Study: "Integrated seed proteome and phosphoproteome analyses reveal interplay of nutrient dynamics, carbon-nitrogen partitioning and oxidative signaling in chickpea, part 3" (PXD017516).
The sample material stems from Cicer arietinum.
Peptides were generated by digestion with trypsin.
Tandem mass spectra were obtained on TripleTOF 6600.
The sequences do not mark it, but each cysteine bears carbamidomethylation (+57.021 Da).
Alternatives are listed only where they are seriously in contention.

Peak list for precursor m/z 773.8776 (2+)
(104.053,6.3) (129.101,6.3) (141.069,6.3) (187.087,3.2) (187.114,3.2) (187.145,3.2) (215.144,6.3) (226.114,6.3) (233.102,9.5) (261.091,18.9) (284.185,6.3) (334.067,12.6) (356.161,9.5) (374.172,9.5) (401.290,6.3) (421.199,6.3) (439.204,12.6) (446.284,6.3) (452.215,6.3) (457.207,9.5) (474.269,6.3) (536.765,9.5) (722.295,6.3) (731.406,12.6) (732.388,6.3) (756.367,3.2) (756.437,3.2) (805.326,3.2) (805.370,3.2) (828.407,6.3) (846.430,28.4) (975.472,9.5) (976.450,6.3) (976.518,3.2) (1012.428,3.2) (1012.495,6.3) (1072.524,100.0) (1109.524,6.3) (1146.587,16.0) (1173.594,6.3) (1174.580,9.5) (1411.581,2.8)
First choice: EMLTPEDGSADLLR
Conf.: high
Elemental formula: C64H107N17O25S
Monoisotopic mass: 1545.7345 Da
Error: +4.0 ppm
Intensity explained: 56%
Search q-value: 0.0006
Protein match: Alkaline/neutral invertase (LOC101511142, A0A1S3EA36)
Precursor neutral mass: 1545.741 Da
Peak assignments:
401.290 → y3
731.406 → y7
846.430 → y8
975.472 → y9
1072.524 → y10
536.765 → y10^2
1173.594 → y11
261.091 → b2
374.172 → b3
828.407 → y8-H2O
356.161 → b3-H2O
457.207 → b4-H2O
104.053 → immonium M